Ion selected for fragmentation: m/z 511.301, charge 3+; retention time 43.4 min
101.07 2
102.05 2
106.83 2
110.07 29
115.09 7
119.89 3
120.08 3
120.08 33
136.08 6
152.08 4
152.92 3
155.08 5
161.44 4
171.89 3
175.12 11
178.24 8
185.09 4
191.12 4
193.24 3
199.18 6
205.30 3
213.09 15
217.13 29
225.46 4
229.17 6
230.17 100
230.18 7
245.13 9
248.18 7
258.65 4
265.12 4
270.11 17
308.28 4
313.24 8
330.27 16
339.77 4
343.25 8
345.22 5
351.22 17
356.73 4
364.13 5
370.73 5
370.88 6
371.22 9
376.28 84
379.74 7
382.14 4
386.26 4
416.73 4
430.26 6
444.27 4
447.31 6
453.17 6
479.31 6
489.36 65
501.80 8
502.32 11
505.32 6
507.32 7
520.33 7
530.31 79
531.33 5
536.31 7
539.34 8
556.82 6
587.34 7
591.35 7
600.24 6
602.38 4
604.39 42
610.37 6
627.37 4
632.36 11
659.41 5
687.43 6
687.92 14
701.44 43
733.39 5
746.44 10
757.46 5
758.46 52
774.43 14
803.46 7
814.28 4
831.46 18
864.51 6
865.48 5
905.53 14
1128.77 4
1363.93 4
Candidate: GDK[+229.1629]PFGPDLK[+229.1629] (0.99)
Chemical formula: C65[13C]8H116N14[15N]2O19; Share of listed intensity explained: 66%; Bond coverage: 7 of 9; Protein match: Serpin domain-containing protein (SERPINF2, A0ABI8AJH7); Protein's organism: Felis catus; Neutral mass: 1530.881 Da; Residues whose order the peaks leave open: G1-K3
Peak identities: immonium F (120.08); internal GP (155.08); internal PD-CO (185.09); internal PD (213.09); internal PF-CO (217.13); cleaved tag (230.17); internal PF (245.13); internal GPD (270.11); y4++ (351.22); y5-H2O++ (370.73); y5-NH3++ (371.22); y1 (376.28); y5++ (379.74); y6-H2O++ (444.27); y2 (489.36); y7++ (501.80); a3 (502.32); b3 (530.31); internal K[+229.1629]PF (602.38); y3 (604.39); b4 (627.37); internal K[+229.1629]PFG (659.41); y4 (701.44); a5 (746.44); y5 (758.46); b5 (774.43); a6 (803.46); b6 (831.46); y6 (905.53)

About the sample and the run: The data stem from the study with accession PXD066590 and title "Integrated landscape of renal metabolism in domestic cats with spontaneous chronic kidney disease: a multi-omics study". Material from Felis catus was analysed. The study profiles metabolic reprogramming in the kidneys of domestic cats with spontaneous chronic kidney disease, comparing healthy controls, early-stage (IRIS 1/2) and late-stage (IRIS 3/4) CKD. Renal cortex and medulla proteomes were measured with TMT 6-plex multiplexing, with pooled reference channels in every set, alongside serum metabolomics and tissue RNA-seq. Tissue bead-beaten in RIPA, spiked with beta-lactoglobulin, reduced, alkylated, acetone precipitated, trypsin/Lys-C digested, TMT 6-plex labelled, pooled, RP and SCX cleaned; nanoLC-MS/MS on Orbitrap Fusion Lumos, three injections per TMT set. Protein cleavage by trypsin. Spectrometer: Orbitrap Fusion Lumos.